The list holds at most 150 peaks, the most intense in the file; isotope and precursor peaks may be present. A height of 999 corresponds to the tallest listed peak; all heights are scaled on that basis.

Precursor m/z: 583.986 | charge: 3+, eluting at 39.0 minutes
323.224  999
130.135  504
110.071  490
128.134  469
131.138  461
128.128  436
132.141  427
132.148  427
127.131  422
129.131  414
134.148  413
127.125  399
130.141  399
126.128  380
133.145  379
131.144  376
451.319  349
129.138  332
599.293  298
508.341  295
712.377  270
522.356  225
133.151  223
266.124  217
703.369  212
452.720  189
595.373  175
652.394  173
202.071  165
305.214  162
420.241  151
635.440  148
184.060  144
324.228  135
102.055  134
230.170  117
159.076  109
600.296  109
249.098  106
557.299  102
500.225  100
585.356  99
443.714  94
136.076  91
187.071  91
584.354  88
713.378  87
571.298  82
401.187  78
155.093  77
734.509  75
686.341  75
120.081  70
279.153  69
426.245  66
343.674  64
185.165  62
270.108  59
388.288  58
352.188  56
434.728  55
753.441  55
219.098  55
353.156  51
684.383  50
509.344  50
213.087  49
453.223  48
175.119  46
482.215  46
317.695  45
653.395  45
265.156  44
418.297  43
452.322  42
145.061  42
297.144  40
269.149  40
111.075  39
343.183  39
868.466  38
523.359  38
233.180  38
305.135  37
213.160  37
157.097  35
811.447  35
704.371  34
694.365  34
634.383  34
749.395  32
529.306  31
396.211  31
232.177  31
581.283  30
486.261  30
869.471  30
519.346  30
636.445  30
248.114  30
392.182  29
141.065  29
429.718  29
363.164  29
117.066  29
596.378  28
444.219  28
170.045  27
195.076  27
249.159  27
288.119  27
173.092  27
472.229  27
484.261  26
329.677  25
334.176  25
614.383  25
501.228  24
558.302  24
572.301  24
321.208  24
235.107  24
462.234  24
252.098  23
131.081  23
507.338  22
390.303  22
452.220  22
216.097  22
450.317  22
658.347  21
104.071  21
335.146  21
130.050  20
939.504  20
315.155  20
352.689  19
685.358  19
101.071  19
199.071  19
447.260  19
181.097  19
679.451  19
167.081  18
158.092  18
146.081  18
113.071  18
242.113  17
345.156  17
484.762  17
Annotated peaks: [(451.32, "y1"), (508.34, "y2"), (595.37, "y3"), (652.39, "y4"), (753.44, "y5"), (939.50, "y7"), (266.12, "b2"), (353.16, "b3"), (500.23, "b4"), (599.29, "b5"), (712.38, "b6"), (811.45, "b7"), (868.47, "b8"), (634.38, "y4-H2O"), (317.70, "y4-H2O++"), (248.11, "b2-H2O"), (249.10, "b2-NH3"), (335.15, "b3-H2O"), (482.22, "b4-H2O"), (581.28, "b5-H2O"), (694.37, "b6-H2O"), (472.23, "a4"), (571.30, "a5"), (684.38, "a6"), (270.11, "GET-H2O internal"), (288.12, "GET internal"), (334.18, "SFV internal"), (345.16, "QSF-H2O internal"), (363.16, "QSF internal"), (447.26, "SFVL internal"), (462.23, "QSFV internal"), (101.07, "Q immonium"), (102.06, "E immonium"), (110.07, "H immonium"), (120.08, "F immonium"), (305.21, "intact tag"), (126.13, "tag reporter"), (127.13, "tag reporter"), (127.13, "tag reporter"), (128.13, "tag reporter"), (128.13, "tag reporter"), (129.13, "tag reporter"), (129.14, "tag reporter"), (130.14, "tag reporter"), (130.14, "tag reporter"), (131.14, "tag reporter"), (131.14, "tag reporter"), (132.14, "tag reporter"), (132.15, "tag reporter"), (133.15, "tag reporter"), (133.15, "tag reporter"), (134.15, "tag reporter"), (111.08, "H immonium isotope"), (452.32, "y1 isotope"), (501.23, "b4 isotope"), (509.34, "y2 isotope"), (572.30, "a5 isotope"), (596.38, "y3 isotope"), (600.30, "b5 isotope"), (653.40, "y4 isotope"), (713.38, "b6 isotope"), (869.47, "b8 isotope")]
Candidate: HQSFVLVGETGSGK[TMTpro] (0.99)
Modified residues: a TMTpro tag on K14
Backbone bonds with an ion: 12 of 13
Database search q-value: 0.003
Protein's organism: Homo sapiens
Neutral mass: 1748.936 Da
Order not fixed by the main ion series: H1-Q2

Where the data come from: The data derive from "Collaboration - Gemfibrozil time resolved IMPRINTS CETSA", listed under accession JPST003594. The origin of the sample is Homo sapiens. Experimental condition: strain: PC3; fraction: 7. Protease: trypsin. MS/MS on Q Exactive, fragmentation by HCD.